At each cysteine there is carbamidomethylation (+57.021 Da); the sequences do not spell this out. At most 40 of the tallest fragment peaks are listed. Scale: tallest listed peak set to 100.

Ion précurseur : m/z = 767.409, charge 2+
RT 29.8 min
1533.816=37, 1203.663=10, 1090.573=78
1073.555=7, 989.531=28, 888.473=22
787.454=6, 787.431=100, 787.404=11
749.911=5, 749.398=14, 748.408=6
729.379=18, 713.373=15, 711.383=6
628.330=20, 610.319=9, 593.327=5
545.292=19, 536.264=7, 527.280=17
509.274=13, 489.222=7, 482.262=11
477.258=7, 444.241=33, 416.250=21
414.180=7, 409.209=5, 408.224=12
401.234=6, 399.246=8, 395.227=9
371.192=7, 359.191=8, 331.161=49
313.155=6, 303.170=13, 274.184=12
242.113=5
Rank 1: TTGAITTTPTISDVR (90%)
Monoisotopic mass: 1532.8046 Da
Backbone bonds with an ion: 6 of 14
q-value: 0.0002
Source protein: TonB-dependent outer membrane receptor ChvT (chvT, A0A0H3CCA6)
Position in protein: 459-473
Fragment ions: 242.113 = b3-H2O, 274.184 = y2, 313.155 = b4-H2O, 331.161 = b4, 416.250 = a5, 444.241 = b5, 527.280 = b6-H2O, 545.292 = b6, 593.327 = y11-H2O 2+, 628.330 = b7-H2O, 729.379 = b8-H2O, 787.431 = y7, 888.473 = y8, 989.531 = y9, 1073.555 = y10-NH3, 1090.573 = y10, 1203.663 = y11, 1533.816 = prec

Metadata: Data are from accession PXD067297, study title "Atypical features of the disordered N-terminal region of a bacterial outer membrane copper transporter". Organism: Caulobacter vibrioides NA1000. Recorded for this sample: strain: NA1000; medium: PYE. Digestion of the proteins employed trypsin. Spectrometer: timsTOF Pro.